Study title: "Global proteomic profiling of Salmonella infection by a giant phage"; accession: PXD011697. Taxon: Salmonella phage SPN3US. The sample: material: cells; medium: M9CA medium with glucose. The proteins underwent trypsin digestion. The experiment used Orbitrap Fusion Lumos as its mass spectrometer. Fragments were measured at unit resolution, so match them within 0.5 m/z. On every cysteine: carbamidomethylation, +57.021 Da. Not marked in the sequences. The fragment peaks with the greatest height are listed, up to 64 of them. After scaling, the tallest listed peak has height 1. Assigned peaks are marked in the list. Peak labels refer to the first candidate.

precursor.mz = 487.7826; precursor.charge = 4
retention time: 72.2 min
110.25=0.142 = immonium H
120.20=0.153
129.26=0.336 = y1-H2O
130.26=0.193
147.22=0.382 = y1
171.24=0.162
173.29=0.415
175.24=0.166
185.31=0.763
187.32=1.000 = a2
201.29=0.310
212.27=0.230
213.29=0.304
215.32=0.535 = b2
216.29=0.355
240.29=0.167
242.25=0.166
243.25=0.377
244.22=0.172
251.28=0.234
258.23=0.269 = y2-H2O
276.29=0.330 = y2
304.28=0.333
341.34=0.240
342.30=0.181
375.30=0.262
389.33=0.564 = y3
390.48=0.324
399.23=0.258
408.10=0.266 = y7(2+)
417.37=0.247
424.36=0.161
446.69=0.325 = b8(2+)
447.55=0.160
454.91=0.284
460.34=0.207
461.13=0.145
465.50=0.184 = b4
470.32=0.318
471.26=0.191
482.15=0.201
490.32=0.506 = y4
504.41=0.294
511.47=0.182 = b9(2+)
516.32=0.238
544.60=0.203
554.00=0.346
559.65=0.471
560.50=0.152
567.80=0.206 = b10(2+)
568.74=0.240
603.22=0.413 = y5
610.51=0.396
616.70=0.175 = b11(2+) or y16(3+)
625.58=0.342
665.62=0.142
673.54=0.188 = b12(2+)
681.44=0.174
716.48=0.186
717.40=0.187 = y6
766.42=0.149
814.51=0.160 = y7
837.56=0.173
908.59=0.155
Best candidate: TILHIEKGEIPNLTLEK (secure, 99%)
Chemical formula: C88H150N22O27 | Theoretical neutral mass: 1947.1041 Da | Error: -1.4 ppm | Matched intensity: 36% | From protein: N-acetyltransferase domain-containing protein (SPN3US_0191, G5DET4) | Protein positions: 34-50 | Organism: Salmonella phage | Order taken from the database: T1-I2, L3-H4, I5-G8